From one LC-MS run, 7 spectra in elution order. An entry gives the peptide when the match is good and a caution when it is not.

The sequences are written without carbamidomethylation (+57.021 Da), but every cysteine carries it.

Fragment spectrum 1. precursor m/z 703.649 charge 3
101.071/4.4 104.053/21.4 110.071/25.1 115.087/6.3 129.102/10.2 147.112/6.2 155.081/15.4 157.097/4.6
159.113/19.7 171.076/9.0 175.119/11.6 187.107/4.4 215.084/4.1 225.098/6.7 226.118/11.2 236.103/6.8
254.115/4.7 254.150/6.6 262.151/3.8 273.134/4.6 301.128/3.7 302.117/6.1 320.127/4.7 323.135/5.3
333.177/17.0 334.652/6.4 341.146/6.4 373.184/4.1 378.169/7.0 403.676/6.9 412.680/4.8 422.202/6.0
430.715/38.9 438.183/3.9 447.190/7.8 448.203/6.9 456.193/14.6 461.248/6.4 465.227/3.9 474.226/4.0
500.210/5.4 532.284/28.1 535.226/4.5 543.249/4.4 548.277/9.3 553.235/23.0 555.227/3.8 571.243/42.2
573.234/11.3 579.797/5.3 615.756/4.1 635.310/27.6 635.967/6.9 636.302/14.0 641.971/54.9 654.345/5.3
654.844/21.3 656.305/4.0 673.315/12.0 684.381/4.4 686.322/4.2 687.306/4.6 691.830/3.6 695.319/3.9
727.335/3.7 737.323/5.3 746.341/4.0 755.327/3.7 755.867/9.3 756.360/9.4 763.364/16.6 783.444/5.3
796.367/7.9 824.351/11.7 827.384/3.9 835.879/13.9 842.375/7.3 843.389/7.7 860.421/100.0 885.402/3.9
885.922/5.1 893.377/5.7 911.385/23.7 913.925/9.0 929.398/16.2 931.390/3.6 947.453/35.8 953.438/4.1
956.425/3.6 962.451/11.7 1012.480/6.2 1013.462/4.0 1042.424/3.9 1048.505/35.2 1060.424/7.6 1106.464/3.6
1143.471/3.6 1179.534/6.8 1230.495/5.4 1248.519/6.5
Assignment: HSSTSAPSSSMTSPQSSQASR selected as M+1
How sure: 0.99
Close rivals: none
Cleavages seen: 16 of 20
Observed mass: 2107.925 Da (M+1 peak)
Marked peaks: 101.07 imm. Q, 104.05 imm. M, 110.07 imm. H, 175.12 y1+, 225.10 b2+, 226.12 internal-PQ, 262.15 y2+, 302.12 internal-SMT-H2O, 320.13 internal-SMT, 334.65 b7++, 373.18 y7-H2O++, 378.17 b8++, 412.68 b9-H2O++, 422.20 y8-NH3++, 430.72 y8++, 456.19 b10-H2O++, 461.25 y4+, 465.23 y9-H2O++, 474.23 y9++, 500.21 b5+, 543.25 a6+, 548.28 y5+, 553.24 b6-H2O+, 571.24 b6+, 615.76 b13-H2O++, 635.31 y6+, 727.34 a8+, 737.32 b15++, 746.34 y7-NH3+, 755.33 b8+, 763.36 y7+, 796.37 y16-NH3++, 824.35 b17++, 842.38 b9+, 843.39 y8-NH3+, 860.42 y8+, 911.39 b10-H2O+, 929.40 b10+, 947.45 y9+, 1042.42 b11-H2O+, 1048.51 y10+, 1060.42 b11+, 1143.47 b12-H2O+, 1179.53 y11+, 1230.50 b13-H2O+, 1248.52 b13+

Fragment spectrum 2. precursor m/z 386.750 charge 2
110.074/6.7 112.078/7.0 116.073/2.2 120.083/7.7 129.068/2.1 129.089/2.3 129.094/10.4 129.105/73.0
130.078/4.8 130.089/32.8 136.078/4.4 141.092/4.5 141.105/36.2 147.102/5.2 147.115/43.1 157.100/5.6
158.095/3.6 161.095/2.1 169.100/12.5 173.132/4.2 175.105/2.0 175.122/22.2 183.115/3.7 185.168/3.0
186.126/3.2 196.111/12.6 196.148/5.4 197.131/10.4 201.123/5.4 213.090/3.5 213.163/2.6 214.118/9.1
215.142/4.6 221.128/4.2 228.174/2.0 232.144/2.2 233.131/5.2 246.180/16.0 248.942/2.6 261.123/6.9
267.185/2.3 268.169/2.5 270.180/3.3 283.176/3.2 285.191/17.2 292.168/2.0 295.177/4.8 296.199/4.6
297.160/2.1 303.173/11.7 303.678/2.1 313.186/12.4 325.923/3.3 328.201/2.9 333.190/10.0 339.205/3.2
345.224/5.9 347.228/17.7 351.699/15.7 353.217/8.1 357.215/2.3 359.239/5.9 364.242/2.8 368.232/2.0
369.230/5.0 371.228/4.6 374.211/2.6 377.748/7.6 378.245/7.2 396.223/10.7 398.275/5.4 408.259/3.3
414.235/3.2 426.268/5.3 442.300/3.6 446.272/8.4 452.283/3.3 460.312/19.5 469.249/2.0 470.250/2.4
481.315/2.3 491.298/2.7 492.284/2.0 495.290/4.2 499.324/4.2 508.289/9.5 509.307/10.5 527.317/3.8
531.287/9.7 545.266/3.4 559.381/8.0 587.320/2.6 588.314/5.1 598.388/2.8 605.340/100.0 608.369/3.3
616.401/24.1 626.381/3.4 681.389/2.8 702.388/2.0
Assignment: [Formyl]-KGVITVK
How sure: 0.90
Close rivals: none
Cleavages seen: 6 of 6
Observed mass: 771.485 Da
Marked peaks: 201.12 internal-TV, 214.12 b2+, 246.18 y2+, 270.18 internal-GVI, 285.19 a3+, 295.18 b3-H2O+, 313.19 b3+, 347.23 y3+, 371.23 internal-GVIT, 377.75 prec-H2O++, 398.28 a4+, 408.26 b4-H2O+, 426.27 b4+, 442.30 y4-H2O+, 460.31 y4+, 499.32 a5+, 509.31 b5-H2O+, 527.32 b5+, 559.38 y5+, 598.39 y6-H2O+, 608.37 b6-H2O+, 616.40 y6+, 626.38 b6+

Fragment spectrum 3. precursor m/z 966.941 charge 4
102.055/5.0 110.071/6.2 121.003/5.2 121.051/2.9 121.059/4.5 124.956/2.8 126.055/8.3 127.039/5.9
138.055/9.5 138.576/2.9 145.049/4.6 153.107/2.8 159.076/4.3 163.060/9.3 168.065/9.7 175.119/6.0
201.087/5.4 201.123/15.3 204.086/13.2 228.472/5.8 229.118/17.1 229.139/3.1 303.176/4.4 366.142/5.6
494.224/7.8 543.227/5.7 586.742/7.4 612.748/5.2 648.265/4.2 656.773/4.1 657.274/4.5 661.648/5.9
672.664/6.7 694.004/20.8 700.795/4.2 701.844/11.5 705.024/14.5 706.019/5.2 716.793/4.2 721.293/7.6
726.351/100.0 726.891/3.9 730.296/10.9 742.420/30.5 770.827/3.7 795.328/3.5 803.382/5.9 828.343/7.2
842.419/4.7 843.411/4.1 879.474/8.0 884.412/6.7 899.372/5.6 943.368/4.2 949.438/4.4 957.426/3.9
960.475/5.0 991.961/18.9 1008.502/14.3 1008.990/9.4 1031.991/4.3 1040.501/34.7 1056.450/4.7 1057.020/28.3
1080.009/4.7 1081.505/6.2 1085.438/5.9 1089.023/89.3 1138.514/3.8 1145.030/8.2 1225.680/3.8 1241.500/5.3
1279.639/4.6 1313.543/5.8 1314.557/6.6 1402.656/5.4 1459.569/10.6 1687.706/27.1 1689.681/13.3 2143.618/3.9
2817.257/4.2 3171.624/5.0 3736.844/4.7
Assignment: VEPTDRDGGEAGESSAEPPPSDM[Oxidation]GTVGGQASHPQTLGAR selected as M+1
How sure: 0.90
Close rivals: none
Cleavages seen: 13 of 38
Observed mass: 3863.735 Da (M+1 peak)
Marked peaks: 102.06 imm. E, 110.07 imm. H, 159.08 internal-SA, 175.12 y1+, 201.09 internal-EA, 201.12 a2+, 229.12 b2+, 303.18 y3+, 494.22 internal-PPPSD, 657.27 b13++, 661.65 y20+++, 694.00 y21+++, 700.80 b14++, 726.35 y22+++, 742.42 y7+, 770.83 b16-H2O++, 842.42 y17++, 879.47 y8+, 991.96 y20++, 1008.50 y21-CH4SO++, 1031.99 y21-NH3++, 1040.50 y21++, 1056.45 b10+, 1057.02 y22-CH4SO++, 1080.01 y22-H2O++, 1089.02 y22++, 1145.03 y23-NH3++, 1279.64 y13+, 1313.54 b13+, 1314.56 b13+ iso1, 1687.71 b17+

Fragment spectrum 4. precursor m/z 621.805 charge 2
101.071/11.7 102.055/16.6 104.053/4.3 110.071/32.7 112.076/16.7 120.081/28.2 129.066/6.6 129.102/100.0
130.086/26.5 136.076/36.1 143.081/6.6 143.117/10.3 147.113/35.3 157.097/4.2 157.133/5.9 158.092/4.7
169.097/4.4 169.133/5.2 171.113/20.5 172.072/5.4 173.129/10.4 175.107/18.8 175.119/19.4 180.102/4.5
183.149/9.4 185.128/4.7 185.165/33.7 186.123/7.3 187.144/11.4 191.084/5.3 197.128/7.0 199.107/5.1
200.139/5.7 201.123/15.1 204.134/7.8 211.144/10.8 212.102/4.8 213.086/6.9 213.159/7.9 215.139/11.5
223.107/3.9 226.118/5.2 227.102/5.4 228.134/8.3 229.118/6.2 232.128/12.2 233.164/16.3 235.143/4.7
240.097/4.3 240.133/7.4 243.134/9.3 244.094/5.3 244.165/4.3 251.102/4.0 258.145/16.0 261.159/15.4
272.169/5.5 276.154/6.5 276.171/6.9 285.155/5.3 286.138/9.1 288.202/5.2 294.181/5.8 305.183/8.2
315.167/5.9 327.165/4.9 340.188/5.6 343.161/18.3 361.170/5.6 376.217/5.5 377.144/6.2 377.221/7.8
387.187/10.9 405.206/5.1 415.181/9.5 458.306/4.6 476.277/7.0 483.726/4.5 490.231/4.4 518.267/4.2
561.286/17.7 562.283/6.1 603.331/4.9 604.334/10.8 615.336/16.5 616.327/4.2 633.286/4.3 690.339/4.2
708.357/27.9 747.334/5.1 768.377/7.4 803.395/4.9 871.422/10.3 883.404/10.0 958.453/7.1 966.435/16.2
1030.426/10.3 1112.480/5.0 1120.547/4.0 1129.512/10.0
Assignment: IGNSYFK[Formyl]EEK
How sure: 0.90
Close rivals: none
Cleavages seen: 8 of 9
Observed mass: 1241.595 Da
Marked peaks: 102.06 imm. E, 120.08 imm. F, 129.10 y1-H2O+, 130.09 y1-NH3+, 136.08 imm. Y, 143.12 a2+, 147.11 y1+, 171.11 b2+, 258.15 y2-H2O+, 276.15 y2+, 285.16 b3+, 387.19 y3-H2O+, 415.18 internal-K[Formyl]EE, 561.29 y4+, 690.34 y5-H2O+, 708.36 y5+, 871.42 y6+, 958.45 y7+, 1112.48 y9-NH3+, 1129.51 y9+

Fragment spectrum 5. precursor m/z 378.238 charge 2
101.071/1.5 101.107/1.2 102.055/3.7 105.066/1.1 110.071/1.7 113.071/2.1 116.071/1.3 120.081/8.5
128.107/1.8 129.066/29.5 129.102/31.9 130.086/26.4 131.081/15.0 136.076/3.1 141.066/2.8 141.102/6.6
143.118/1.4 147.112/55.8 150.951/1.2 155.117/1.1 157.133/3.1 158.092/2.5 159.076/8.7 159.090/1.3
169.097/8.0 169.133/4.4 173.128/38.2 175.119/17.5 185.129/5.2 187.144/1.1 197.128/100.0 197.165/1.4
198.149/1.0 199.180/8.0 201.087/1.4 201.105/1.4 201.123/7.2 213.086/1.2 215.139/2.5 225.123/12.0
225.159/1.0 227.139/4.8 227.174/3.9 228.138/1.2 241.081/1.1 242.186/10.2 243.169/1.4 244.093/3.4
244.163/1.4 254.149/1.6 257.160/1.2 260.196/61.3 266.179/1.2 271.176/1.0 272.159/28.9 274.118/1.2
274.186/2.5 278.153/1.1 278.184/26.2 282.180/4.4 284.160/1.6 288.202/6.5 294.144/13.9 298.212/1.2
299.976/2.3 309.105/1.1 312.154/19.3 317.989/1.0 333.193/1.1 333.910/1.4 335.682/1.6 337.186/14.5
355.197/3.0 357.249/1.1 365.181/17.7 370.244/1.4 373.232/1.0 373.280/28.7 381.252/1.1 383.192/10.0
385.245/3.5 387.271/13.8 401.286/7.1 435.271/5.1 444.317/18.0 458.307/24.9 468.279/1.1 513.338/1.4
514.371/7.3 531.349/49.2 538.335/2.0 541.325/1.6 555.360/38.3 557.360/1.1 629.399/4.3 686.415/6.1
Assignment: none found
Observed mass: 754.461 Da

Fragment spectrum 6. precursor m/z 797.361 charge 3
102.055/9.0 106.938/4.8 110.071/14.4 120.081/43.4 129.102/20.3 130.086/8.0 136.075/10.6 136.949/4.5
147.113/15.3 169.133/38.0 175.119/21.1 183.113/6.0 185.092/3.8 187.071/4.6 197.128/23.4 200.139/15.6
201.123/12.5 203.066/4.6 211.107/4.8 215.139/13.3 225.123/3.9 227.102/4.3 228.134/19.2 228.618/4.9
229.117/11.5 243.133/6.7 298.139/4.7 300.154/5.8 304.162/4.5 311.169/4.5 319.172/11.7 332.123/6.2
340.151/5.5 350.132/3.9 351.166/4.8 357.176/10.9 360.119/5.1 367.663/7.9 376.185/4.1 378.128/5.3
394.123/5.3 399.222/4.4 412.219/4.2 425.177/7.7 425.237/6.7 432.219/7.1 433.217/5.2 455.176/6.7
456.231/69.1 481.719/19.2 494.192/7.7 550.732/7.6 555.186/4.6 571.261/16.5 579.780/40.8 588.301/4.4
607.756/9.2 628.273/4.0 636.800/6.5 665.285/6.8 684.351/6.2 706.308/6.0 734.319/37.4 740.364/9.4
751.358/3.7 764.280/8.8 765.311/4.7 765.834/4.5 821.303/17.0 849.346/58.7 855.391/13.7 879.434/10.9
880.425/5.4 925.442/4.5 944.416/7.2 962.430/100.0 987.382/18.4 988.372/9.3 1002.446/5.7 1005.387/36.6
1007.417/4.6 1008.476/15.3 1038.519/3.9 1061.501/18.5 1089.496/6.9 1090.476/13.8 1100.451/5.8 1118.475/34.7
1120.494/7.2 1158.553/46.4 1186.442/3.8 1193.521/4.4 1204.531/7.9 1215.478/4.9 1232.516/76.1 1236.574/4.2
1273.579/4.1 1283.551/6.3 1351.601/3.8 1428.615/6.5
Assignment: not identified
Observed mass: 2389.061 Da

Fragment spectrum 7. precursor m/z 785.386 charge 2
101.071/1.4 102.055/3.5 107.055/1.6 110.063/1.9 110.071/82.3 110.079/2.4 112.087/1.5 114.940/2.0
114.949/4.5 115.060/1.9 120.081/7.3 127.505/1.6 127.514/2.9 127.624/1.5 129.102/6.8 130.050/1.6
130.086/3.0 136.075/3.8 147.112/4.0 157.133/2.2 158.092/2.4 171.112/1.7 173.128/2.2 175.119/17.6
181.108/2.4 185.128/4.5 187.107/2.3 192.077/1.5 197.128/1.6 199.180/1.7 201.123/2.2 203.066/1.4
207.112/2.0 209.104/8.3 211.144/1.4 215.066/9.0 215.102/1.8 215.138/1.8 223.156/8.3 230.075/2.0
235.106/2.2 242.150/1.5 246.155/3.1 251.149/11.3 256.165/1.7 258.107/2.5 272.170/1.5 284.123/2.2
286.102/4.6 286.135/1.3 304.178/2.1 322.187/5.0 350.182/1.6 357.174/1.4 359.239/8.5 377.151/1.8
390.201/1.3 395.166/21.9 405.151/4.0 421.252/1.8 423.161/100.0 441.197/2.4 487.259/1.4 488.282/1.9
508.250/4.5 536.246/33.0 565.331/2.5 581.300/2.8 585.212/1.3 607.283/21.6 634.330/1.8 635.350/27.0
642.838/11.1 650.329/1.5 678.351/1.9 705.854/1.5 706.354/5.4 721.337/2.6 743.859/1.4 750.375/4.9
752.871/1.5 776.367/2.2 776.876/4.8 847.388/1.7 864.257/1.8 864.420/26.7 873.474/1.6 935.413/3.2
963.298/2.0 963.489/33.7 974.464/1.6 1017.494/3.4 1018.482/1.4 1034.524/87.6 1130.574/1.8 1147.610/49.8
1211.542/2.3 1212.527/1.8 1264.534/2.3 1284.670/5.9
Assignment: [Formyl]-GEAHLAVNDFELAR
How sure: 0.85
Close rivals: anything else (prob. 0.15)
Cleavages seen: 12 of 13
Observed mass: 1568.757 Da
Marked peaks: 102.06 imm. E, 110.07 imm. H, 112.09 imm. R-NH3, 120.08 imm. F, 157.13 internal-LA-CO, 158.09 y1-NH3+, 171.11 internal-AV, 175.12 y1+, 181.11 internal-AH-CO, 185.13 internal-LA, 209.10 internal-AH, 215.07 b2+, 223.16 internal-HL-CO, 230.08 internal-ND, 246.16 y2+, 251.15 internal-HL, 258.11 a3+, 286.10 b3+, 322.19 internal-AHL, 359.24 y3+, 390.20 internal-FEL, 395.17 a4+, 405.15 b4-H2O+, 421.25 internal-HLAV, 423.16 b4+, 488.28 y4+, 508.25 a5+, 536.25 b5+, 607.28 b6+, 634.33 y11-NH3++, 635.35 y5+, 642.84 y11++, 678.35 y12++, 706.35 b7+, 750.38 y6+, 776.88 prec-NH3++, 847.39 y7-NH3+, 864.42 y7+, 935.41 b9+, 963.49 y8+, 1017.49 y9-NH3+, 1034.52 y9+, 1130.57 y10-NH3+, 1147.61 y10+, 1211.54 b11+, 1284.67 y11+

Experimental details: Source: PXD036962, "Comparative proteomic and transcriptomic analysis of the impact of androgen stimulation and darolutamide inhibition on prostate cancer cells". The specimen is from Homo sapiens. Androgen-sensitive VCaP prostate cancer cells were stimulated with the synthetic androgen R1881 and treated with the AR antagonist darolutamide, and profiled by label-free proteomics at two time points. The study compares protein responses with transcript responses to androgen stimulation and AR inhibition. VCaP cells lysed in 5% SDS, trypsin digestion (S-trap), high-pH reverse phase fractionation into 6 fractions, 2 h nanoLC-MS/MS on Q Exactive Plus, label-free quantification with MaxQuant. Sample conditions: strain: VCaP; material: prostate cancer cell line. The digestion used trypsin. Mass spectrometer Q Exactive Plus, fragmentation HCD.